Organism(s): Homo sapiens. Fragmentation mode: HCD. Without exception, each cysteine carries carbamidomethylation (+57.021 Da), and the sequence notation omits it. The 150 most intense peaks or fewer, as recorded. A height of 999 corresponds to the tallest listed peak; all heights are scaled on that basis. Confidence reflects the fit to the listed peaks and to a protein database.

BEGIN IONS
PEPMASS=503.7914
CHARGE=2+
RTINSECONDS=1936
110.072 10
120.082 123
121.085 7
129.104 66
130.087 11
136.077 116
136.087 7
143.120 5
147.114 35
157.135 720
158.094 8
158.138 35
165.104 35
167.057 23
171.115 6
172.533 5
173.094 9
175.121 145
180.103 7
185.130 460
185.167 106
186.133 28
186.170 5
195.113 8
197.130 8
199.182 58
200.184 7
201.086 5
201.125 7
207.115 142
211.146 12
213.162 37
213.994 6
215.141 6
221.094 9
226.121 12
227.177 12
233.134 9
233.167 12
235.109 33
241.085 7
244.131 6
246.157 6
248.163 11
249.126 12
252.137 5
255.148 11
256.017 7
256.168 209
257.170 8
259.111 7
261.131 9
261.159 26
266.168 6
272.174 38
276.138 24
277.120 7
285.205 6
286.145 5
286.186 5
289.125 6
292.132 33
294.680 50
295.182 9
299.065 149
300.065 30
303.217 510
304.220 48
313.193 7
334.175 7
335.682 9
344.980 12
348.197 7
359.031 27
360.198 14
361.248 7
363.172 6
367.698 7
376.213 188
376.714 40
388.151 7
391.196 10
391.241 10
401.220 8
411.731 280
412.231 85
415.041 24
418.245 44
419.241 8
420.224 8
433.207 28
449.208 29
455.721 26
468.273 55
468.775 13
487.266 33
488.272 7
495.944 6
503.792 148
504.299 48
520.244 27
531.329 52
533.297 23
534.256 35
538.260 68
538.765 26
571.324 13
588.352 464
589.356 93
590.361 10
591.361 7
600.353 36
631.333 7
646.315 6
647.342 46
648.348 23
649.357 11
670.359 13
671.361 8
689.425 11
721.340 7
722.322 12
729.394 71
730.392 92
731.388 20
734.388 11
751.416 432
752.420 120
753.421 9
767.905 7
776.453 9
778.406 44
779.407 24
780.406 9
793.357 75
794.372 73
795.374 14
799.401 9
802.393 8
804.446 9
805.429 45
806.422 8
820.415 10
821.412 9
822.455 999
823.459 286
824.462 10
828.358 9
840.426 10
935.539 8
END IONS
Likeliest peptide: AIAYGLDKR [99%]
Modified residues: none
Elemental formula: C45H75N13O13
Precursor mass error: +7.5 ppm
Matched intensity: 74%
Protein match: Endoplasmic reticulum chaperone BiP (HSPA5, P11021)
Measured neutral mass: 1005.568 Da
Stretches of unproven order: none
Assignments: y(1) (175.121); y(2) (303.217); y(3) (418.245); y(4) (531.329); y(4)^2 (266.168); y(5) (588.352); y(5)^2 (294.680); y(6) (751.416); y(6)^2 (376.213); y(7) (822.455); y(7)^2 (411.731); y(8) (935.539); y(8)^2 (468.273); b(2) (185.130); b(3) (256.168); y(1)-NH3 (158.094); y(2)-H2O (285.205); y(6)-NH3 (734.388); y(6)-NH3^2 (367.698); y(7)-H2O (804.446); y(7)-NH3 (805.429); b(4)-H2O (401.220); b(6)-H2O (571.324); a(2) (157.135); precursor^2 (503.792); GL-CO internal (143.120); GL internal (171.115); AY-CO internal (207.115); YG internal (221.094); AY internal (235.109); DK internal (244.131); GLD internal (286.145); AYG internal (292.132); IAY internal (348.197); YGLD internal (449.208); immonium Y (136.077); a(2) isotope (158.138); b(2) isotope (186.133); b(3) isotope (257.170); y(5)^2 isotope (295.182); y(2) isotope (304.220); y(6)^2 isotope (376.714); y(7)^2 isotope (412.231); y(8)^2 isotope (468.775); y(5) isotope (589.356); y(5) 2nd isotope (590.361); y(5) 3rd isotope (591.361); y(6) isotope (752.420); y(6) 2nd isotope (753.421); y(7) isotope (823.459); y(7) 2nd isotope (824.462)